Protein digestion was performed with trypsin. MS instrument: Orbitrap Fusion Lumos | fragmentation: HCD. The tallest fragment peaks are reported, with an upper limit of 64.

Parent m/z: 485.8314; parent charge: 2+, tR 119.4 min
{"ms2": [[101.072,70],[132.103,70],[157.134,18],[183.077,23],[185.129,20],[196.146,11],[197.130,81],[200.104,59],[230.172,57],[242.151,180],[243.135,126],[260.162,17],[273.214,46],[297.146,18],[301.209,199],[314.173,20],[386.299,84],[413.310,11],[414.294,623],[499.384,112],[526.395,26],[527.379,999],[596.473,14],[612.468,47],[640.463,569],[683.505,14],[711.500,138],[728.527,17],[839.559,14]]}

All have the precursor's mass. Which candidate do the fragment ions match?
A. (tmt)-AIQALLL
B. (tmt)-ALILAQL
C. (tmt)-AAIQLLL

Answer: B
Matched b and y ions stand at 4 for A, 8 for B and 3 for C.

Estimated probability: 0.99
Marked peaks:
imm. Q: 101.07
y1+: 132.10
internal LA-CO: 157.13
internal LA: 185.13
internal AQ: 200.10
cleaved tag: 230.17
y2-H2O+: 242.15
y2-NH3+: 243.14
y2+: 260.16
a1+: 273.21
b1+: 301.21
y3-NH3+: 314.17
a2+: 386.30
b2+: 414.29
a3+: 499.38
b3+: 527.38
a4+: 612.47
b4+: 640.46
a5+: 683.51
b5+: 711.50
b6+: 839.56